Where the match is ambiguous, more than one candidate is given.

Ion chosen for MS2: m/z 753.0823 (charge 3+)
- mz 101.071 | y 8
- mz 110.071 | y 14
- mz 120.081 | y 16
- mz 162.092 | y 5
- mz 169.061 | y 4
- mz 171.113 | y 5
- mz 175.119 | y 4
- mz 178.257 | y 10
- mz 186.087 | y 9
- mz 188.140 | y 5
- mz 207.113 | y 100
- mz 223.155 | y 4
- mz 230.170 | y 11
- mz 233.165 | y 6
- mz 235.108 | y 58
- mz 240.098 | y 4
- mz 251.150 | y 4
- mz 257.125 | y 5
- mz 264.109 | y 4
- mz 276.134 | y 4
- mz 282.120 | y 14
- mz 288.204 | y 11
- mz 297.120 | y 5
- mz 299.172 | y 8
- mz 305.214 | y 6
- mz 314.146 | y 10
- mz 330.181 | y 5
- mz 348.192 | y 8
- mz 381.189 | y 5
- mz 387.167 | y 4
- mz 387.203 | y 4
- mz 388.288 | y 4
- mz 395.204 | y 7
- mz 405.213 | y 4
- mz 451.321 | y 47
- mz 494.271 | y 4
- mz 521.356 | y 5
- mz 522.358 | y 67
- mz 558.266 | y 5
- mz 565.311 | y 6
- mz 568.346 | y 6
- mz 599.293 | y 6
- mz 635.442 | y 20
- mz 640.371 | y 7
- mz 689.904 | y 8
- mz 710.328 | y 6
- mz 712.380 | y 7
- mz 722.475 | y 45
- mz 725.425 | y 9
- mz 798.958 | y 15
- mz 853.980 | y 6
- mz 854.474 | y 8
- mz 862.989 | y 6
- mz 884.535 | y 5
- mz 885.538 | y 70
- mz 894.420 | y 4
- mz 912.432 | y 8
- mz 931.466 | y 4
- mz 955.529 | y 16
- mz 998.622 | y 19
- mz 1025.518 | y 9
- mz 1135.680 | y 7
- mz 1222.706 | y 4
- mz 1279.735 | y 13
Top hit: SFIGQQFAVGSHIYSIAK[+304.2071], 0.99
Formula: C99[13C]7H162N24[15N]2O28
Calculated monoisotopic mass: 2256.2227 Da
Backbone bonds with an ion: 16 of 17
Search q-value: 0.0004
Species: Mus musculus
Stretches of unproven order: S1-F2
Fragment annotation:
- 451.321: y1 +K[+304.2071]
- 522.358: y2 +A
- 635.442: y3 +I
- 722.475: y4 +S
- 885.538: y5 +Y
- 998.622: y6 +I
- 1135.680: y7 +H
- 568.346: y7++
- 1222.706: y8 +S
- 1279.735: y9 +G
- 640.371: y9++
- 689.904: y10++ +V
- 725.425: y11++ +A
- 798.958: y12++ +F
- 862.989: y13++ +Q
- 955.529: y15++ +GQ
- 235.108: b2 +SF
- 348.192: b3 +I
- 405.213: b4 +G
- 853.980: y13-H2O++
- 854.474: y13-NH3++
- 330.181: b3-H2O
- 387.203: b4-H2O
- 207.113: a2
- 171.113: internal IG
- 186.087: internal GQ
- 223.155: internal HI-CO
- 251.150: internal HI
- 257.125: internal QQ
- 264.109: internal GSH-H2O
- 276.134: internal QF
- 282.120: internal GSH
- 299.172: internal IGQ
- 314.146: internal GQQ
- 381.189: internal VGSH
- 395.204: internal GSHI
- 101.071: imm. Q
- 110.071: imm. H
- 120.081: imm. F
- 305.214: intact tag

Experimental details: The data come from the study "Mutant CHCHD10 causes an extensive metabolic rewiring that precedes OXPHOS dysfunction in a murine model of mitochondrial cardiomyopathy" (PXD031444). The sample under study is from Mus musculus. Sample conditions: material: heart. Protease: trypsin. The peptide ions were fragmented by HCD; the mass spectrometer was Orbitrap Fusion Lumos.